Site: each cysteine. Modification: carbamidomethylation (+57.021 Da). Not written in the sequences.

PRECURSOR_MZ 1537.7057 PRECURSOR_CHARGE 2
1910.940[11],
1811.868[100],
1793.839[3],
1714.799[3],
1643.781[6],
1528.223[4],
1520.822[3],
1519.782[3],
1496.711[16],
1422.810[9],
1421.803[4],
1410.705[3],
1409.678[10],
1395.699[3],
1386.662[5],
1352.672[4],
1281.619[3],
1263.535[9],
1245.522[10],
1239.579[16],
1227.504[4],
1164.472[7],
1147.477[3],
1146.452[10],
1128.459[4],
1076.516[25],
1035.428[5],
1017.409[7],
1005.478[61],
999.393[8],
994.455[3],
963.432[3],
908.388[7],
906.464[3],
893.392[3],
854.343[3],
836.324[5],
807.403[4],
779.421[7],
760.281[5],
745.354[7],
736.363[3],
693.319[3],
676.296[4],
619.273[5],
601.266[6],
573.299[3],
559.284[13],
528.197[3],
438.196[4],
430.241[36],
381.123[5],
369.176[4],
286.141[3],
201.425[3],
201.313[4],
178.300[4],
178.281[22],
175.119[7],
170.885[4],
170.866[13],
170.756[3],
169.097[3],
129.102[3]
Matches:
  EVGTSYGCYFVPAFSGLYAPYWEPSAR (confidence 99%)
Mass error: +0.4 ppm | Matched intensity: 72% | Bonds covered: 17 of 26 | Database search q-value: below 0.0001 | Neutral mass: 3073.397 Da
Peak identities: int PA 169.097, y1 175.119, b3 286.141, b4-H2O 369.176, int YGC 381.123, y4 430.241, y5 559.284, int PAFSGL 573.299, b6-H2O 619.273, b7-H2O 676.296, y6 745.354, b8-H2O 836.324, b8 854.343, b9-H2O 999.393, y8 1005.478, b9 1017.409, y9 1076.516, b10-H2O 1146.452, b10 1164.472, y10 1239.579, b11-H2O 1245.522, b11 1263.535, y11 1352.672, y12 1409.678, y13 1496.711, y14 1643.781, y15 1714.799, y16-H2O 1793.839, y16 1811.868, y17 1910.940

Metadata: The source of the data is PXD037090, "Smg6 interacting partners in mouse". Derived from Mus musculus. Sample details: material: chromatoid body from testis; genotype: control (Smg6 floxed, Ngn3-Cre negative); extract: DDX4 immunoprecipitation (chromatoid body isolation). Protease used: trypsin. How were the spectra acquired? On LTQ Orbitrap Elite, using HCD.